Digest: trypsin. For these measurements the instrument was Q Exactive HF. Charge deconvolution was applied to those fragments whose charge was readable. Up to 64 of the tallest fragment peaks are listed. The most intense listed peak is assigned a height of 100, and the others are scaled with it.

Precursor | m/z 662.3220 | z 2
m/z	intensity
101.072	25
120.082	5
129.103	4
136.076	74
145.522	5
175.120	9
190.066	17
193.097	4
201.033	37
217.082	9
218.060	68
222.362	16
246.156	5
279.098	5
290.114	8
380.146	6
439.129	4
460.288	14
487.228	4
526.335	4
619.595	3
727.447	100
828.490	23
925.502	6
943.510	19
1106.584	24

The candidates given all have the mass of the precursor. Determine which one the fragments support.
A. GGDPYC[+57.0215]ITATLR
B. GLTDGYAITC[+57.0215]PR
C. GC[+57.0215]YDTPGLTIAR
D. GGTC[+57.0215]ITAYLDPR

GC[+57.0215]YDTPGLTIAR, choice C.

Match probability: 99%
Identified fragments: y7 (727.45); Imm-Y (136.08); b2 (218.06); y10 (1106.58); y8 (828.49); y9 (943.51); a2 (190.07); y4 (460.29); y1 (175.12); internal DT (217.08); internal YDT (380.15); y9-H2O (925.50); y2 (246.16); internal YD (279.10); internal C[+57.0215]YD (439.13)